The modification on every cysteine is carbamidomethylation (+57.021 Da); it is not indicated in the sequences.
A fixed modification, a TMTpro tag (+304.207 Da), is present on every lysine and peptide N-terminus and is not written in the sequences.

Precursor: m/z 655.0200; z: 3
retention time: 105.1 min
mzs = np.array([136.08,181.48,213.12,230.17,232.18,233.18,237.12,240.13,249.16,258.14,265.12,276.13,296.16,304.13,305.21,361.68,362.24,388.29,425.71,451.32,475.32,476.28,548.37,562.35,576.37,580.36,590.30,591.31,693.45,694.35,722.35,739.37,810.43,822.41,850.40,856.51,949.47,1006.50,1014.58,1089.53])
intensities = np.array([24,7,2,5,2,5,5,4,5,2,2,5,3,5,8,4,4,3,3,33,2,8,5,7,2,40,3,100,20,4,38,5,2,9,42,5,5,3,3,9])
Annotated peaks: 451.32 = y1, 580.36 = y2, 693.45 = y3, 856.51 = y4, 1014.58 = y6, 362.24 = b1, 476.28 = b2, 591.31 = b3, 722.35 = b4, 850.40 = b5, 949.47 = b6, 1006.50 = b7, 562.35 = y2-H2O, 1089.53 = b8-H2O, 694.35 = a4, 822.41 = a5, 237.12 = internal TY-CO, 240.13 = internal VGT-H2O, 258.14 = internal VGT, 265.12 = internal TY, 136.08 = imm. Y, 305.21 = whole tag
Best match: GNDMQVGTYIEK 99%
Mods: only the fixed ones; Calculated monoisotopic mass: 1962.0378 Da; Intensity explained: 84%; Neutral mass: 1962.038 Da; Order not fixed by the main ion series: none

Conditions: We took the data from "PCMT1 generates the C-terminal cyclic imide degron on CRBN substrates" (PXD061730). Species in the dataset: Homo sapiens and Mus musculus. Sample conditions: run type: fraction series; material: hippocampus; tmt channels: wild type and Crbn knockout mice (4 each); fraction: 4. Protease used: trypsin. Fragment spectra were generated by HCD and measured on Orbitrap Eclipse.